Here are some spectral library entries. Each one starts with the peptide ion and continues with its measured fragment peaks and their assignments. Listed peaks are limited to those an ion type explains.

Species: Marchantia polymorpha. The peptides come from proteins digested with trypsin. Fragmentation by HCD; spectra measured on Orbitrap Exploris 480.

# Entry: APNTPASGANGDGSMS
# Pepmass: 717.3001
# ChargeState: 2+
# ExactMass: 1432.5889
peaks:
141.102,20 "a2"
145.061,12 "internal SG"
169.097,30 "b2"
173.055,13 "internal GD"
212.103,31 "internal PN"
216.098,14 "internal NT"
219.079,35 "y2-H2O"
237.090,77 "y2"
283.140,16 "b3"
295.139,17 "internal PNT-H2O"
313.150,42 "internal PNT"
356.192,26 "a4"
366.177,32 "b4-H2O"
384.187,100 "b4"
481.240,13 "b5"
498.230,16 "internal PASGAN"
552.277,44 "b6"
621.298,15 "b7-H2O"
639.308,21 "b7"
678.320,13 "b8-H2O"
696.332,26 "b8"
749.358,20 "b9-H2O"
767.367,40 "b9"
881.409,28 "b10"
1053.458,18 "b12"
1110.483,12 "b13"
1179.499,71 "b14-H2O"
1197.512,21 "b14"
//
How sure: 0.99

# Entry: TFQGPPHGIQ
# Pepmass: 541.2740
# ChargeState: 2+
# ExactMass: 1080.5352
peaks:
120.081,20 "F immonium"
127.086,3 "internal GP-CO"
130.050,10 "y1-NH3"
147.076,20 "y1"
155.081,4 "internal GP"
186.087,4 "internal QG"
221.128,100 "a2"
235.119,3 "internal PH"
249.123,14 "b2"
276.134,4 "internal FQ"
389.193,7 "internal GPPH"
454.241,7 "y4"
502.277,4 "internal PPHGI"
551.293,10 "y5"
648.345,28 "y6"
705.367,31 "y7"
816.400,27 "y8-NH3"
833.427,3 "y8"
//
How sure: 0.99

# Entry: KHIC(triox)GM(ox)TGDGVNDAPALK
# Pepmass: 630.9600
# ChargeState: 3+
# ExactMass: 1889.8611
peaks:
129.102,52 "y1-H2O"
130.086,9 "y1-NH3"
147.113,19 "y1"
159.076,9 "internal TG"
169.097,23 "internal AP"
230.077,20 "internal ND"
251.149,8 "internal HI"
260.197,20 "y2"
266.161,22 "b2"
274.103,10 "internal TGD"
282.180,14 "internal PAL"
301.113,11 "internal NDA"
331.233,9 "y3"
361.235,10 "b3-H2O"
367.651,12 "b6(2+)"
379.245,43 "b3"
409.169,10 "b7-H2O(2+)"
428.286,98 "y4"
499.323,41 "y5"
530.238,10 "b4"
587.260,42 "b5"
614.350,38 "y6"
711.365,12 "y7-NH3"
728.392,100 "y7"
734.294,26 "b6"
817.331,8 "b7-H2O"
827.465,8 "y8"
884.485,24 "y9"
999.510,11 "y10"
1056.529,9 "y11"
1064.414,9 "b10"
//
How sure: 0.90